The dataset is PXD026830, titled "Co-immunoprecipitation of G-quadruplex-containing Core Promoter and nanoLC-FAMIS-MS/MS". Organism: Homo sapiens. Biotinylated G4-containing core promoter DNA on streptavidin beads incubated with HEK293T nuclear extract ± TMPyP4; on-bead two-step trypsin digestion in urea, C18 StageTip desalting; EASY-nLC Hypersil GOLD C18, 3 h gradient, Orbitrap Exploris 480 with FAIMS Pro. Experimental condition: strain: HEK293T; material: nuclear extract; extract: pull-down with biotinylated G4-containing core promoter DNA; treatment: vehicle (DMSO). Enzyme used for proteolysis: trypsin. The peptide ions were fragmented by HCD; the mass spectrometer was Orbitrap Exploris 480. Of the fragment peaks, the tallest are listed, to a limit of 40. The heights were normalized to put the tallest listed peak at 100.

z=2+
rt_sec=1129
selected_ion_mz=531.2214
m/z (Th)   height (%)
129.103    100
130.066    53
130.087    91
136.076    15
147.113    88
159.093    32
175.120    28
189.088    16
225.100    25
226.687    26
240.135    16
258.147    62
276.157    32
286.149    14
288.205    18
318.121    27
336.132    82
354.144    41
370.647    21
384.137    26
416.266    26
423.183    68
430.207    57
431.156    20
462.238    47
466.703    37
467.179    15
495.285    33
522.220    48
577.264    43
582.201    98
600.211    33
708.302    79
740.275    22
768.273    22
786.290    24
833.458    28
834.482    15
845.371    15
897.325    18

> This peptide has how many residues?
8 residues in total.

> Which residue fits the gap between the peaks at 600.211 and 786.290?
Between the peaks lies a gap of 186.079, matching tryptophan (W), for which the residue mass is 186.079.

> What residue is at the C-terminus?
Lysine, written K.

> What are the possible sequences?
ESHMDWEK
Certainty: secure, 99%

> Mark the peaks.
129.103 -> y1-H2O; 130.087 -> y1-NH3; 147.113 -> y1; 159.093 -> immonium W; 189.088 -> a2; 225.100 -> int SH; 258.147 -> y2-H2O; 276.157 -> y2; 336.132 -> b3-H2O; 354.144 -> b3; 384.137 -> int HMD; 423.183 -> y6++; 431.156 -> int DWE; 462.238 -> y3; 466.703 -> y7++; 467.179 -> b4-H2O; 522.220 -> p-H2O++; 577.264 -> y4; 582.201 -> b5-H2O; 600.211 -> b5; 708.302 -> y5; 768.273 -> b6-H2O; 786.290 -> b6; 845.371 -> y6; 897.325 -> b7-H2O

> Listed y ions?
y1, y2, y3, y4, y5, y6 and y7.

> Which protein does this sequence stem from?
Nucleolar transcription factor 1 (UBTF, P17480), residues 50 to 57.